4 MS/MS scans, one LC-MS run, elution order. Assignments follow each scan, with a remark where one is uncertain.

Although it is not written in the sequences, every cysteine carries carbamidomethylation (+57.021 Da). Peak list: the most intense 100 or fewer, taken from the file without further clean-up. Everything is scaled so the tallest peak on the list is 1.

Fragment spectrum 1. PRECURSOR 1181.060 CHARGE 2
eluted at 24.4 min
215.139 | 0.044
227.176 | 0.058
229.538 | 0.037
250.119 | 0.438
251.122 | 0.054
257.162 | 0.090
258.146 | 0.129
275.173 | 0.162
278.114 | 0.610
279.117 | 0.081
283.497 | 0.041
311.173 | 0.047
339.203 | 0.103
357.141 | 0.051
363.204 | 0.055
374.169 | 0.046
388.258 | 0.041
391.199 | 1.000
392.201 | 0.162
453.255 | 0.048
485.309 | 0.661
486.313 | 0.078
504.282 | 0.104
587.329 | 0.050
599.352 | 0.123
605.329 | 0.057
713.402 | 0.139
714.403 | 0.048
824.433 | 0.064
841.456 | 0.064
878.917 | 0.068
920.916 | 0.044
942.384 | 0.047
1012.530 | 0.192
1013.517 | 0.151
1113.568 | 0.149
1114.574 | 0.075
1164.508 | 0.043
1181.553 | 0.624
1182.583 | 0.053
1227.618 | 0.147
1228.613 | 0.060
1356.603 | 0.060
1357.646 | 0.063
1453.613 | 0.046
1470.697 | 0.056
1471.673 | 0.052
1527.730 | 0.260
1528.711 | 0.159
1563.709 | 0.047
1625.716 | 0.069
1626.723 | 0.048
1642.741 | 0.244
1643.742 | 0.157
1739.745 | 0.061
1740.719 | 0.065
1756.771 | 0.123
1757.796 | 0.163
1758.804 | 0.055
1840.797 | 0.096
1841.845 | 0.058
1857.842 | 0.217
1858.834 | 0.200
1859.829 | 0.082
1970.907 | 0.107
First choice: NYLLTNN(deam)GNENTGNQNNPIQK
How sure: uncertain
Competing matches: NYLLTNNGN(deam)ENTGNQNNPIQK (outside chance); NYLLTNNGNEN(deam)TGNQNNPIQK (outside chance)
Explained peaks under the best match: 391.199 b3 | 485.309 y4 | 278.114 b2 | 250.119 a2 | 1527.730 y14 | 1642.741 y15 | 1857.842 y17 | 1858.834 y17+i | 1012.530 y9 | 275.173 y2 | 392.201 b3+i | 1643.742 y15+i | 1113.568 y10 | 1227.618 y11 | 713.402 y6 | 258.146 y2-NH3 | 1756.771 y16 | 599.352 y5 | 1970.907 y18 | 504.282 b4 | 339.203 internal-PIQ | 1840.797 y17-NH3 | 257.162 y2-H2O | 1859.829 y17+2i | 279.117 b2+i | 486.313 y4+i | 1114.574 y10+i | 1625.716 y15-NH3 | 824.433 y7-NH3 | 841.456 y7 | 1739.745 y16-NH3 | 1228.613 y11+i | 227.176 internal-LL | 605.329 b5 | 1470.697 y13 | 363.204 a3 | 251.122 a2+i | 587.329 b5-H2O | 714.403 y6+i | 1626.723 y15-NH3+i | 374.169 b3-NH3 | 215.139 internal-LT | 920.916 y17-NH3(2+) | 388.258 y3

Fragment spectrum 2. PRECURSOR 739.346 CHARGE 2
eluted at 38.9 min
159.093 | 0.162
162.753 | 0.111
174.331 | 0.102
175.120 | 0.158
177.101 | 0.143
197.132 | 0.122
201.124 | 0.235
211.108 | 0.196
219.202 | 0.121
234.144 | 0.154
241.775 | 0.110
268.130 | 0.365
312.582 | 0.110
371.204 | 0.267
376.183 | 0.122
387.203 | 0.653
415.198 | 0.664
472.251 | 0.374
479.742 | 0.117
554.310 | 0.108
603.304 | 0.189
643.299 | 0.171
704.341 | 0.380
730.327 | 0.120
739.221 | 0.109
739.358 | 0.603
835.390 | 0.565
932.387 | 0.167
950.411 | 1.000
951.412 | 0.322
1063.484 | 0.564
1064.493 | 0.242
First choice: IN(-nh3)GFLDMTMTHSK
How sure: favoured
Explained peaks: 950.411 y8 | 415.198 b4 | 387.203 a4 | 835.390 y7 | 1063.484 y9 | 704.341 y6 | 472.251 y4 | 268.130 b3 | 951.412 y8+i | 371.204 y3 | 1064.493 y9+i | 211.108 b2 | 603.304 y5 | 643.299 b6 | 932.387 y8-H2O | 234.144 y2

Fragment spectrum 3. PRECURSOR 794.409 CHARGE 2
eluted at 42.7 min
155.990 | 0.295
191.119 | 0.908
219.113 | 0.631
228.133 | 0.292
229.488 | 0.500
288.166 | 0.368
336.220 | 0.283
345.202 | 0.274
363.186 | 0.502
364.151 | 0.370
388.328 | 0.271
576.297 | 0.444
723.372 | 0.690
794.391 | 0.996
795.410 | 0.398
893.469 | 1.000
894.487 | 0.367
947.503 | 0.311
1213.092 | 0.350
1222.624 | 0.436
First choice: AFFDTLGIFNVSEK
How sure: probable
Peptide ends: one end was not made by the enzyme
Explained peaks: 893.469 y8 | 191.119 a2 | 723.372 y6 | 219.113 b2 | 363.186 y3 | 576.297 y5 | 1222.624 y11 | 364.151 internal-FDT

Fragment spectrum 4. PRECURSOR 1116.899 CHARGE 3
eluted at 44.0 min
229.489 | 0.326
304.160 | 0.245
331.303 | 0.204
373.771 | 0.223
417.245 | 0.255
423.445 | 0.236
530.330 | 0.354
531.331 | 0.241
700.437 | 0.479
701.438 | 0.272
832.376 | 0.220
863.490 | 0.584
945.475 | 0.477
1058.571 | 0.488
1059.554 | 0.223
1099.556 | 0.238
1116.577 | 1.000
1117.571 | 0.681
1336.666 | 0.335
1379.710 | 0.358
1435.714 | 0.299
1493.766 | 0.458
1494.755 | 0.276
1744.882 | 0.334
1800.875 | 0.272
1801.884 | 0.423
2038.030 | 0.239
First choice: ITTYHSEIIYN(deam)VLGSYNDSNSLYGILLER
How sure: probable
Explained peaks: 863.490 y7 | 1058.571 b9 | 700.437 y6 | 945.475 b8 | 1493.766 y13 | 1801.884 y16+i | 1379.710 y12 | 530.330 y4 | 1336.666 b11 | 1435.714 b12 | 701.438 y6+i | 1800.875 y16 | 417.245 y3 | 304.160 y2 | 531.331 y4+i | 832.376 b7

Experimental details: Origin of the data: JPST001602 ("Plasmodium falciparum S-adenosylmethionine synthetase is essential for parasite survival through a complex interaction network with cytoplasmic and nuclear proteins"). The study characterises S-adenosylmethionine synthetase (PfSAMS) of Plasmodium falciparum with a conditional knockdown and proximity-dependent biotin identification (BioID). Parasite lines expressing PfSAMS fused to GFP-BirA were biotin-labelled, and biotinylated proteins from schizonts or gametocytes were enriched on streptavidin and compared with controls to define the PfSAMS interaction network. Experimental condition: organism: Plasmodium falciparum; strain: NF54; extract: streptavidin pull-down of biotinylated proteins; method: nanoLC-MS/MS Orbitrap Exploris 480 DDA positive mode. The peptides result from digestion with trypsin. Fragmentation was done with HCD.